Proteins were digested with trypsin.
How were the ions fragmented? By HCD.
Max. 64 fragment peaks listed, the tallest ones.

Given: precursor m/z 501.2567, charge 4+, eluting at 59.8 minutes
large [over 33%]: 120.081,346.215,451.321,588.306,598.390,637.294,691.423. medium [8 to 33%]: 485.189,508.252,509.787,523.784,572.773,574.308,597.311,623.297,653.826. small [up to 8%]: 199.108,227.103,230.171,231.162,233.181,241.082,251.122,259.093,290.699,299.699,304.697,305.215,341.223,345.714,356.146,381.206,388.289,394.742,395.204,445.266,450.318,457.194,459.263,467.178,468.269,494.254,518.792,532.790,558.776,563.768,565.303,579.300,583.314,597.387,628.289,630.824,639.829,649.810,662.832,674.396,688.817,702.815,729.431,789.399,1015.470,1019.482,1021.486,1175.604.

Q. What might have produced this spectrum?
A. (+304.21)-RFT(+79.97)PEEEMFK(+304.21) [confident, 99%]

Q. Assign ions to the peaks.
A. Imm-F 120.081, int(PE-CO) 199.108, int(PE) 227.103, b1^2 231.162, int(EE-H2O) 241.082, int(EE) 259.093, y2^2 299.699, b2^2 304.697, intact tag 305.215, b3-H3PO4^2 346.215, int(PEE) 356.146, b4-H3PO4^2 394.742, b3^2 395.204, y1 451.321, b5-H3PO4^2 459.263, int(PEEE) 485.189, b5^2 508.252, b6-H3PO4^2 523.784, b6-H2O^2 563.768, b6^2 572.773, b7-H3PO4^2 588.306, y2 598.390, b7-H2O^2 628.289, b7^2 637.294, b8-H3PO4^2 653.826, y8-H2O^2 688.817, b3-H3PO4 691.423, b8^2 702.815, y3 729.431, b3 789.399, b7-H3PO4 1175.604

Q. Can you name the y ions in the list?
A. y1, y2 and y3.

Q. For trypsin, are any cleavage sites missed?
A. No cut occurred after R1, so the count is 1.

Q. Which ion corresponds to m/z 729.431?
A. Ion: y3. m/z: 729.431. Corresponds to the last 3 residues (MFK), charge 1+.